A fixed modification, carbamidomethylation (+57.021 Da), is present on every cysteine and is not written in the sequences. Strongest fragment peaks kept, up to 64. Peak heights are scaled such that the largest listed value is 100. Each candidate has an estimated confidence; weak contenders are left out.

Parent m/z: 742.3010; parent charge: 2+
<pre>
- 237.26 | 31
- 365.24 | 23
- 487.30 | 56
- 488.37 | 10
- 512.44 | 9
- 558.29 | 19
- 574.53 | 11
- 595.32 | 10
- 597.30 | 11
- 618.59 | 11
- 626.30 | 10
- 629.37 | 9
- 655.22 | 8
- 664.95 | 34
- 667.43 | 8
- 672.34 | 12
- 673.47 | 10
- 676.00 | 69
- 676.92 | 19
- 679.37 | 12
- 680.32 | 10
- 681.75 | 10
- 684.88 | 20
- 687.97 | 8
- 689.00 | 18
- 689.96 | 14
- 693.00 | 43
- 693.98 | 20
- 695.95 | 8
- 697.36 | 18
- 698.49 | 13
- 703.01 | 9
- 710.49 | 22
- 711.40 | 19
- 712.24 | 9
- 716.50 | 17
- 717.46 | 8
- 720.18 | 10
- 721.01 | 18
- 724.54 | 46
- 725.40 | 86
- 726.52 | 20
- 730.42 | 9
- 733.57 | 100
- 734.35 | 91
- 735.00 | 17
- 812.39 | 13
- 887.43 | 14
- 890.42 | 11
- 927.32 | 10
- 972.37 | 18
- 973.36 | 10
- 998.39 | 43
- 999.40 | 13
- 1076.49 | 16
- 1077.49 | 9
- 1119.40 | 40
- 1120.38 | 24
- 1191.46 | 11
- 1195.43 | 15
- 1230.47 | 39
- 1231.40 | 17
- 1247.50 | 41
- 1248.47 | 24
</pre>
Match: VHQFCSKTCSDD
ID confidence: 99%
Alternatives: none close
Molecular formula: C59H90N18O23S2
Explained intensity: 42%
Cleavages seen: 8 of 11
Neutral mass: 1482.587 Da
Residues the ladder does not order: T8-D11
Assignments:
237.26 → b2
365.24 → b3
512.44 → b4
597.30 → y5
655.22 → b5-17
672.34 → b5
676.00 → b11^2
693.00 → y11^2
725.40 → y6
726.52 → y6 isotope
733.57 → parent-18^2
812.39 → y7
887.43 → b7
972.37 → y8
973.36 → y8 isotope
1119.40 → y9
1120.38 → y9 isotope
1247.50 → y10
1248.47 → y10 isotope

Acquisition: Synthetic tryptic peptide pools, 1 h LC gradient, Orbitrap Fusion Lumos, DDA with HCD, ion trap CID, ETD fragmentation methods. Sample details: run type: standard; material: synthetic tryptic peptide pool. Method used for fragmentation: CID. Fragment masses are of low resolution, good to about 0.5 m/z. No biological sample was used; the peptides were synthesised.